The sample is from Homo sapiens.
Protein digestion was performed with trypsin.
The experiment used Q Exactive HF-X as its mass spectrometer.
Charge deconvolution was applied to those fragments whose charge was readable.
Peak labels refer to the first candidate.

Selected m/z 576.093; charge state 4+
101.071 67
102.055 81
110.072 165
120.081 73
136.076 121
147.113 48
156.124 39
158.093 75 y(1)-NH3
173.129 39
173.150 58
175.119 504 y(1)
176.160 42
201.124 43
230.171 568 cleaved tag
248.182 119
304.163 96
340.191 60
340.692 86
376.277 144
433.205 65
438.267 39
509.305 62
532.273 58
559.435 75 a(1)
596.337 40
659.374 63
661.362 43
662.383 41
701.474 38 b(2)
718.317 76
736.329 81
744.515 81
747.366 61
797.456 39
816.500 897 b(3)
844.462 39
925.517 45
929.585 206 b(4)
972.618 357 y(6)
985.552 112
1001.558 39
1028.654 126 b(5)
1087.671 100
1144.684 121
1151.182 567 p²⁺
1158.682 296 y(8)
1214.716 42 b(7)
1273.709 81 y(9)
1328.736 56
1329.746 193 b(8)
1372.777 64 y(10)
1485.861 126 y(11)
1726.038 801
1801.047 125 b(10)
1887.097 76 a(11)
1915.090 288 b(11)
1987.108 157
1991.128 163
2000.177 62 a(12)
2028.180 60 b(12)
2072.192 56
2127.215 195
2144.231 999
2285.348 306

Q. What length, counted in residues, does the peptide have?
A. 14 residues in total.

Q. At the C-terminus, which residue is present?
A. R (arginine).

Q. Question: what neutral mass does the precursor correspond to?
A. Take the m/z, subtract 1.00728, multiply what remains by 4, and you get 2300.343 Da.

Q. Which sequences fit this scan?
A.
- [TMT6plex]-K[TMT6plex]NDLVDADNK[TMT6plex]NLVR, 99%

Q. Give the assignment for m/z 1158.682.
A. The ion y(8) gives the peak at m/z 1158.682; it corresponds to the last 8 residues (ADNKNLVR), charge 1+.

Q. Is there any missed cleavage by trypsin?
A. Missed cleavages: 2; C-terminal to K1 and K10.

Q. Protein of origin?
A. Eukaryotic translation initiation factor 2D (EIF2D, P41214), residues 421 to 434.